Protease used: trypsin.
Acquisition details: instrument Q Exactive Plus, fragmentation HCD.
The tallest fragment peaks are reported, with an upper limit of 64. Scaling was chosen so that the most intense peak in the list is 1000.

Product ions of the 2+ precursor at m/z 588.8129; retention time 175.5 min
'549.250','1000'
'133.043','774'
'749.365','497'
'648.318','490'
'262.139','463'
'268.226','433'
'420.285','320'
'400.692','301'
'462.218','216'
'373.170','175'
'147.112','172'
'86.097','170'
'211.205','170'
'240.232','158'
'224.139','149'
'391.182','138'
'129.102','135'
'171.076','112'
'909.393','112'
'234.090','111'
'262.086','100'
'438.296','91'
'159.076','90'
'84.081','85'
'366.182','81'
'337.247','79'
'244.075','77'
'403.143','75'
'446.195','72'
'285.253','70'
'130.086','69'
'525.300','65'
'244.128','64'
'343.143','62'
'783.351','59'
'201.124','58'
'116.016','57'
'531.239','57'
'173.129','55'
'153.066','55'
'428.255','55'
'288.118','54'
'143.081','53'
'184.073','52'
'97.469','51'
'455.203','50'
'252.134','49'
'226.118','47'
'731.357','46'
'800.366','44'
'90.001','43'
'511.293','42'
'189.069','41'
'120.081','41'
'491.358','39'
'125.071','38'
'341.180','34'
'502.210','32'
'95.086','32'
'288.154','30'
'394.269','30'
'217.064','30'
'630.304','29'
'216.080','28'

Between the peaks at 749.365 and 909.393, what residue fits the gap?
The gap amounts to 160.028; the matching residue is cysteine (C) with carbamidomethylation at residue mass 160.031.

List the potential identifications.
(myr)-GC(cam)TVSAEDK - 90%

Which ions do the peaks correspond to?
84.081 immonium K-NH3, 129.102 y1-H2O, 130.086 y1-NH3, 133.043 immonium C(cam), 147.112 y1, 159.076 internal-SA, 173.129 internal-TV-CO, 201.124 internal-TV, 234.090 internal-C(cam)T-CO, 240.232 a1, 244.075 internal-C(cam)T-H2O, 244.128 y2-H2O, 262.086 internal-C(cam)T, 262.139 y2, 268.226 b1, 288.118 internal-SAE, 288.154 internal-TVS, 366.182 y7-H2O++, 373.170 y3-H2O, 391.182 y3, 403.143 internal-SAED, 428.255 b2, 446.195 y8-H2O++, 455.203 y8++, 462.218 y4, 511.293 b3-H2O, 531.239 y5-H2O, 549.250 y5, 630.304 y6-H2O, 648.318 y6, 731.357 y7-H2O, 749.365 y7, 909.393 y8

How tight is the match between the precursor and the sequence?
The deviation from the calculated m/z of 588.8127 is +0.4 ppm.

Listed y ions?
y1, y2, y3, y4, y5, y6, y7 and y8.